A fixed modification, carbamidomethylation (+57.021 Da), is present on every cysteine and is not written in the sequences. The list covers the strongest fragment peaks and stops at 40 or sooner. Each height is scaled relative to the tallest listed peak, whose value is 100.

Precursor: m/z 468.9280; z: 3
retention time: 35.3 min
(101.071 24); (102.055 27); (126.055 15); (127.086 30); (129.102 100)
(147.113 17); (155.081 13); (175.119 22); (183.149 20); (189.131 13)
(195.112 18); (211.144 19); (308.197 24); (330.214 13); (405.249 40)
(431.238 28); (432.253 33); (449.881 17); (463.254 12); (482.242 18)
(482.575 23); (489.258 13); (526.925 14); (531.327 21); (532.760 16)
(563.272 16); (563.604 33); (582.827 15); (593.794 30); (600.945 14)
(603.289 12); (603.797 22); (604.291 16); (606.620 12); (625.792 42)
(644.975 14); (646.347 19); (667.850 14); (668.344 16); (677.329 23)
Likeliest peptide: LGNHINRPEVQK - 60%
Measured neutral mass: 1403.762 Da
Annotated peaks: 101.071 Imm-Q, 102.055 Imm-E, 129.102 y(1)-H2O, 147.113 y(1), 463.254 p-NH3+++, 646.347 y(11)++

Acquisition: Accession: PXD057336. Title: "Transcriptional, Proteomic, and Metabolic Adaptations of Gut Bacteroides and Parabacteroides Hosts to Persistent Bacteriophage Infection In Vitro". For digestion, trypsin was used. Data were collected with HCD fragmentation on Orbitrap Exploris 480.